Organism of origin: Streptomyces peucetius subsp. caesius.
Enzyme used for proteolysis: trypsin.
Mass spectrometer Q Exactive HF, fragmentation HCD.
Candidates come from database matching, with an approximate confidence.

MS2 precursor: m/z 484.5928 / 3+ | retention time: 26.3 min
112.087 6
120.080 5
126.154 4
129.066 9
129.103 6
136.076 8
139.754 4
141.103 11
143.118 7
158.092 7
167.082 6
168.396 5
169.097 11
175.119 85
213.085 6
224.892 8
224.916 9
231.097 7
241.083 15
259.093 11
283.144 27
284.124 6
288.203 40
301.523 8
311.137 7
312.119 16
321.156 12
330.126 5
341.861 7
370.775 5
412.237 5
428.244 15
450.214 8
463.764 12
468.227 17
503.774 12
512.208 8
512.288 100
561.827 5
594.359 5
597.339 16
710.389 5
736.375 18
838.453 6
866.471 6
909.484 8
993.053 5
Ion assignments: 175.119 (y_1 +R), 288.203 (y_2 +I), 428.244 (y_8 2+), 463.764 (y_9 2+ +A), 512.288 (y_10 2+ +P), 561.827 (y_11 2+ +V), 597.339 (y_12 2+ +A), 259.093 (b_2 +EE), 330.126 (b_3 +A), 158.092 (y_1-NH3), 710.389 (y_6-NH3), 838.453 (y_8-NH3), 909.484 (y_9-NH3), 503.774 (y_10-NH3 2+), 241.083 (b_2-H2O), 312.119 (b_3-H2O), 231.097 (a_2), 129.066 (int(AG)), 141.103 (int(PA-CO)), 169.097 (int(PA)), 112.087 (Imm-R-NH3)
Shortlist: {"EEAVPAGAGRPEIR": "confident, 99%"}
Formula: C61H102N20O21; Theoretical neutral mass: 1450.7528 Da; Matched intensity: 66%; Bonds covered: 7 of 13; Protein match: Protein translocase subunit SecA (secA, A0ABY6I8V9); Residues whose order the peaks leave open: G7-E12